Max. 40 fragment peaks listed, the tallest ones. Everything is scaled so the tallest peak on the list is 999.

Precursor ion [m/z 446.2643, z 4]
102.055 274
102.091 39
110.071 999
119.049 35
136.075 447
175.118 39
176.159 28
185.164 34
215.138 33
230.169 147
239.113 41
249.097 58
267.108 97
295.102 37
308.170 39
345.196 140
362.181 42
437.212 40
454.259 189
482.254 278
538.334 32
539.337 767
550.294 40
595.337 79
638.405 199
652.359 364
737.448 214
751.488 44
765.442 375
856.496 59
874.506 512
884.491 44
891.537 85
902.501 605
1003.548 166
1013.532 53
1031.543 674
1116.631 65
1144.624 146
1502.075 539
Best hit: [TMT6plex]-DHLGIHELVYK[TMT6plex]
Posterior probability: 0.99
Calculated monoisotopic mass: 1781.0241 Da | Precursor mass error: +2.2 ppm | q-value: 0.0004 | Protein: Uncharacterized protein (NEMVEDRAFT_v1g93180, A7RTR2) | Observed mass: 1781.028 Da
Assigned peaks: 102.055 -> E immonium, 110.071 -> H immonium, 136.075 -> Y immonium, 230.169 -> intact tag, 239.113 -> int. HE-CO, 249.097 -> int. HE-H2O, 267.108 -> int. HE, 308.170 -> int. HLG, 345.196 -> b1, 437.212 -> int. GIHE, 454.259 -> a2, 482.254 -> b2, 539.337 -> y2, 595.337 -> b3, 638.405 -> y3, 652.359 -> b4, 737.448 -> a5, 751.488 -> y4, 765.442 -> b5, 874.506 -> a6, 884.491 -> b6-H2O, 902.501 -> b6, 1003.548 -> a7, 1013.532 -> b7-H2O, 1031.543 -> b7, 1116.631 -> a8, 1144.624 -> b8

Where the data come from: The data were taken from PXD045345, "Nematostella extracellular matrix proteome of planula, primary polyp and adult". The biological material was derived from Nematostella vectensis. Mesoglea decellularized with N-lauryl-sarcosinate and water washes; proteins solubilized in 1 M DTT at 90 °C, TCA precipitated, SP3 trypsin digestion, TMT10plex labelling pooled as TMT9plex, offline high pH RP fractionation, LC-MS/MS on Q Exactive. Sample details: material: decellularized mesoglea (extracellular matrix). The proteins had been digested by trypsin. The data come from Q Exactive.